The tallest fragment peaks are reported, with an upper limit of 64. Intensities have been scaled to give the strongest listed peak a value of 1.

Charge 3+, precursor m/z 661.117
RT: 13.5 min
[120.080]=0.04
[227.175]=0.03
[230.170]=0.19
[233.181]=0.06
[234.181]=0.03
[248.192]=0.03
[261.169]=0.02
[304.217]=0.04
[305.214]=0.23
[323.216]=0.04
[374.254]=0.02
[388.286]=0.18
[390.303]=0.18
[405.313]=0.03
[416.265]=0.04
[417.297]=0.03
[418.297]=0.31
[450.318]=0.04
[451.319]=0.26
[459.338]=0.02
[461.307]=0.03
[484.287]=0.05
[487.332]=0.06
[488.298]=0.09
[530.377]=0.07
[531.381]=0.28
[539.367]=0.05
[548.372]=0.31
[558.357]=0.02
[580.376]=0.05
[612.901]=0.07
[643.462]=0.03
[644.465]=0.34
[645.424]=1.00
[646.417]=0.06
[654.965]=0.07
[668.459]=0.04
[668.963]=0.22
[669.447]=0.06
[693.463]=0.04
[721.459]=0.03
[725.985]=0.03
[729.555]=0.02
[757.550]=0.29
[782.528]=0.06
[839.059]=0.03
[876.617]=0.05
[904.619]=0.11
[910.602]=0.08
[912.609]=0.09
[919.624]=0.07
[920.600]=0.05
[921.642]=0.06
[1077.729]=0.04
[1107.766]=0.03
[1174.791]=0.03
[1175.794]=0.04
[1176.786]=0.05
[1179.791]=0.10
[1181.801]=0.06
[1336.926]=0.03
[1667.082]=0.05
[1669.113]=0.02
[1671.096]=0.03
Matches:
1) (tmtpro)-ILLLFK(tmtpro)PPK(tmtpro)	0.99
Monoisotopic mass: 1980.3321 Da | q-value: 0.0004 | From protein: Band 3 anion transport protein (SLC4A1, P02730) | Neutral mass: 1980.329 Da | Order not fixed by the main ion series: none
Fragment matches: 451.32 (y(1)) | 548.37 (y(2)) | 645.42 (y(3)) | 323.22 (y(3)^2+) | 1077.73 (y(4)) | 539.37 (y(4)^2+) | 612.90 (y(5)^2+) | 669.45 (y(6)^2+) | 725.99 (y(7)^2+) | 782.53 (y(8)^2+) | 418.30 (b(1)) | 531.38 (b(2)) | 644.47 (b(3)) | 757.55 (b(4)) | 904.62 (b(5)) | 1336.93 (b(6)) | 668.96 (b(6)^2+) | 390.30 (a(1)) | 729.56 (a(4)) | 227.18 (internal-LL) | 580.38 (internal-FK(tmtpro)) | 693.46 (internal-LFK(tmtpro)) | 120.08 (imm(F)) | 305.21 (intact tag)

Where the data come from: Sample: Homo sapiens. Urea lysis, LysC/trypsin digestion, HLB desalting, TMT labelling with a pooled internal standard per batch, high-pH reversed-phase offline fractionation, nano C18 180-min gradient, data-dependent HCD MS/MS on Orbitrap Astral. Sample details: run type: fraction series; material: spinal cord tissue; extract: high-pH reversed-phase peptide fraction; fraction: 86. The peptides result from digestion with trypsin. Acquired on Orbitrap Astral with HCD.